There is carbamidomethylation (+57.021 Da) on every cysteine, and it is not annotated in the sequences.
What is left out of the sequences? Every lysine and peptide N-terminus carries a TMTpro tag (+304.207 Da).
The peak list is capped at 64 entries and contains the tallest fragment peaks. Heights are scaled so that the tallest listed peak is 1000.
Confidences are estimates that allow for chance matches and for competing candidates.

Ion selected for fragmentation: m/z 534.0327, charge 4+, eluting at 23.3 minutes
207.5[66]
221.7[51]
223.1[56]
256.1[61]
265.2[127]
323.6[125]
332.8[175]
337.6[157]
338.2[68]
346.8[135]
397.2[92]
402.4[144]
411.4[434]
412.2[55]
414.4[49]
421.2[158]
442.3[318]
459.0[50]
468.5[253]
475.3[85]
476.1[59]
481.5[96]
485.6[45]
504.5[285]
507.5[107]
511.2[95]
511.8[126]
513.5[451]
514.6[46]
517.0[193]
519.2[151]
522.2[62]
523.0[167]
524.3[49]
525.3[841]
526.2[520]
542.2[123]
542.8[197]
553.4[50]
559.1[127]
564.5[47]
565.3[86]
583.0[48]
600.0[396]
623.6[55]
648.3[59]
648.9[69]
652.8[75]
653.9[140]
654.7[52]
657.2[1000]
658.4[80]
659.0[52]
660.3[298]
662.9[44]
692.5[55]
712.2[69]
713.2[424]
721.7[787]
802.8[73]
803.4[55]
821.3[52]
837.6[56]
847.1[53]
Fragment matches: {"421.2": "y4^2", "542.8": "y7^2", "600.0": "y8^2", "657.2": "y9^2", "721.7": "y10^2", "481.5": "y10^3", "442.3": "b1", "265.2": "b2^2", "692.5": "b3", "346.8": "b3^2", "821.3": "b4", "411.4": "b4^2", "468.5": "b5^2", "583.0": "b8^2", "653.9": "b12^3", "414.4": "a1"}
Suggested sequence: HSYENDGGQPHKR (prob. 99%)
Formula: C79[13C]14H143N25[15N]4O28; Theoretical neutral mass: 2132.1008 Da; Mass error: +0.4 ppm; Share of listed intensity explained: 40%; Bond coverage: 9 of 12; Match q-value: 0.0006; Source protein: Nuclear cap-binding protein subunit 1 (Ncbp1, Q3UYV9); Taxon: Mus musculus; Observed mass: 2132.102 Da

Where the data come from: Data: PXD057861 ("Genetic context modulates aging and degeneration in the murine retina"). The sample analysed here came from Mus musculus. Recorded for this sample: material: retina; mixed conditions: nine mouse strains at 4, 12 and 18 months, both sexes, plus pooled carrier channel. Peptides were produced with trypsin as the protease. Run on Orbitrap Eclipse, fragmented with CID. Fragment m/z values are accurate only to about 0.5.